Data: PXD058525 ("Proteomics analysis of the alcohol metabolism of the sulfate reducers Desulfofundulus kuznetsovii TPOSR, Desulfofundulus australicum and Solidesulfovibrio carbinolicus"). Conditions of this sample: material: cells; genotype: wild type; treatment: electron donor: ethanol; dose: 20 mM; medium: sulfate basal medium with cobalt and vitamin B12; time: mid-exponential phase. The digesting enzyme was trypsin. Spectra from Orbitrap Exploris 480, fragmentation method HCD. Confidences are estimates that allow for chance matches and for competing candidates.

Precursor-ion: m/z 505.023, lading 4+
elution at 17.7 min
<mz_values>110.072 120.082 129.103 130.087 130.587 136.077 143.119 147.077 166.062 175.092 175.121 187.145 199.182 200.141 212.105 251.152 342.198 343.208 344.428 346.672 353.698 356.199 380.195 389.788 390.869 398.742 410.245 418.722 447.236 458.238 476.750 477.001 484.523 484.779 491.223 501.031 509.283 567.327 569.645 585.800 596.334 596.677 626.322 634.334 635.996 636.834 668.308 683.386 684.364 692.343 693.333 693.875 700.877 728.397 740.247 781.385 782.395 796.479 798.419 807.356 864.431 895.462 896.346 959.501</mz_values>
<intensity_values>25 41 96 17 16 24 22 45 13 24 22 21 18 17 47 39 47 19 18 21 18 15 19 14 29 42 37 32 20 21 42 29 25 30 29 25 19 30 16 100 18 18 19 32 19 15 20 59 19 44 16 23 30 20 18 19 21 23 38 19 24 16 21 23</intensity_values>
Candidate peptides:
1. LHEKPEIPNFEPKDAPR (0.99)
Molecular formula: C91H141N25O27; Calculated mass: 2016.0429 Da; Backbone bonds with an ion: 9 of 16; From protein: Methionine aminopeptidase (map, A0A4V0YR36); Position in protein: 179-195; Observed mass: 2016.063 Da; Order not shown by the fragments: K4-I7, P8-N9, F10-E11, P12-K13, A15-P16
Assignments:
585.800 y10 2+
683.386 y6
342.198 y6 2+
476.750 y16 4+
120.082 immonium F
251.152 b2
477.001 y16 4+ 13C
390.869 y10 3+
110.072 immonium H
959.501 y8
175.121 y1
458.238 y4
343.208 y3
380.195 b3